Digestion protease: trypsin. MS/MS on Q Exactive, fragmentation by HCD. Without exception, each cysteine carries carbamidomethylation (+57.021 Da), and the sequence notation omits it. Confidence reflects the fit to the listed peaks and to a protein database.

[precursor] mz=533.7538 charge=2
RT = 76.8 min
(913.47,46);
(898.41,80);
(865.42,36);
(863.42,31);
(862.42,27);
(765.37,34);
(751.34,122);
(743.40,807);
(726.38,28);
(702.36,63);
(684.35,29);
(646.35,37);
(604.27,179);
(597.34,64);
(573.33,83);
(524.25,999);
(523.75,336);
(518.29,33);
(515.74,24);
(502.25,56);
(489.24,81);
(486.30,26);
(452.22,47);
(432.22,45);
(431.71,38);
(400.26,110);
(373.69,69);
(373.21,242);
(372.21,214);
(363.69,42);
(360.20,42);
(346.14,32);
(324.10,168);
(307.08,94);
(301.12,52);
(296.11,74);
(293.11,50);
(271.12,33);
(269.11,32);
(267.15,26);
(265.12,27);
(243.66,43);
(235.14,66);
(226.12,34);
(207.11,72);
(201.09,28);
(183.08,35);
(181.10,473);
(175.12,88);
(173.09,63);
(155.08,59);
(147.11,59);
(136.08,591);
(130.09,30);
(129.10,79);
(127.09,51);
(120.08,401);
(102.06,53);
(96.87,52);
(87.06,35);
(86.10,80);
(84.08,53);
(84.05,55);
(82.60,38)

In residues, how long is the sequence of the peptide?
8 residues.

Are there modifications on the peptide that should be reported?
No, nothing to report.

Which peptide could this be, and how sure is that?
YCPQETLR (strong, 95%)

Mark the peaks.
- 743.40: y6+
- 136.08: imm Y
- 372.21: y6++
- 324.10: b2+
- 175.12: y1+
- 86.10: imm L/I
- 296.11: a2+
- 84.05: imm E-H2O
- 102.06: imm E
- 452.22: y7++
- 363.69: y6-NH3++
- 646.35: y5+
- 518.29: y4+
- 726.38: y6-NH3+

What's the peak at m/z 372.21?
The ion y6++ gives the peak at m/z 372.21; it corresponds to the last 6 residues (PQETLR), charge 2+.

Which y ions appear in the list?
y1, y4, y5, y6 and y7.

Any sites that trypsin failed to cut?
No.

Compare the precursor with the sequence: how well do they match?
m/z calculated: 533.7529. Resulting error: +1.6 ppm.